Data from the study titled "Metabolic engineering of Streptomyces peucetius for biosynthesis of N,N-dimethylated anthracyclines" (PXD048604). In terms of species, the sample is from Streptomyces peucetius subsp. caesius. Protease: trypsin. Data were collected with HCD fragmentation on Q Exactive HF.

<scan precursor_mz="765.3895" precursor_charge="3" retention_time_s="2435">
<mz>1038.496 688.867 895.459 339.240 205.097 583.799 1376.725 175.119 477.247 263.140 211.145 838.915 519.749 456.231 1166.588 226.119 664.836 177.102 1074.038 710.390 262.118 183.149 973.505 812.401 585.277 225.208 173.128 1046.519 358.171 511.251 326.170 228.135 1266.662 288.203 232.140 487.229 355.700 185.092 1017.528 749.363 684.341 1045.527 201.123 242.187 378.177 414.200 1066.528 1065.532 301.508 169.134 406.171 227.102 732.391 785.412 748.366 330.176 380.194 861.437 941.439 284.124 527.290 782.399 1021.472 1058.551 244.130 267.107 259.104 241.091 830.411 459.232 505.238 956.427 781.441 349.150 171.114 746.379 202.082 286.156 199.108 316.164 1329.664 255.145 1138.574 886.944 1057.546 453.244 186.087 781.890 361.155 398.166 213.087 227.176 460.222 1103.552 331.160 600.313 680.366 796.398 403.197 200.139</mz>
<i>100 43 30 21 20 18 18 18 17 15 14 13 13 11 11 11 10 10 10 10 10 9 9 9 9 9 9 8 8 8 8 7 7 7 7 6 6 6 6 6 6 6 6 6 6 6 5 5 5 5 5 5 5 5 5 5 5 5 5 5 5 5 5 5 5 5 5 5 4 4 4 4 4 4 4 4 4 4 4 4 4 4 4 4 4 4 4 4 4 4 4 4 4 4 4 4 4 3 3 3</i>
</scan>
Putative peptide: FGGSGVLNADPLKPEQVESHGR, probability 99%
Modifications: none
Chemical formula: C99H156N30O33
Calculated mass: 2293.1451 Da
Error: +0.7 ppm
Intensity explained: 70%
Backbone bonds with an ion: 19 of 21
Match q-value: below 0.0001
Organism: Streptomyces peucetius
Observed mass: 2293.147 Da
Residues whose order the peaks leave open: P11-L12, S19-H20
Peak annotations:
y1	175.119
a2	177.102
internal PL-CO	183.149
internal DP-CO	185.092
internal NA	186.087
internal PE-CO	199.108
internal LN-CO	200.139
internal GGS	202.082
b2	205.097
internal PL	211.145
internal DP	213.087
internal SGV-H2O	226.119
internal PE	227.102
internal LN	228.135
y2	232.140
internal LK	242.187
internal SGV	244.130
internal GGSG	259.104
b3	262.118
internal ADP	284.124
internal DPL	326.170
internal PLK	339.240
b4	349.150
a5	378.177
internal NADP	398.166
b5	406.171
internal LNAD	414.200
y4	456.231
a6	477.247
b6-H2O	487.229
b6	505.238
y9++	519.749
y10++	583.799
y5	585.277
b7-H2O	600.313
y6	684.341
y12++	688.867
y13++	746.379
y14++	781.890
y14++ 13C	782.399
y7	812.401
y15-NH3++	830.411
y15++	838.915
y16-NH3++	886.944
y16++	895.459
y8	941.439
y18++	973.505
y9-NH3	1021.472
y9	1038.496
y20++	1045.527
y21-NH3++	1065.532
y21++	1074.038
y10	1166.588
y12	1376.725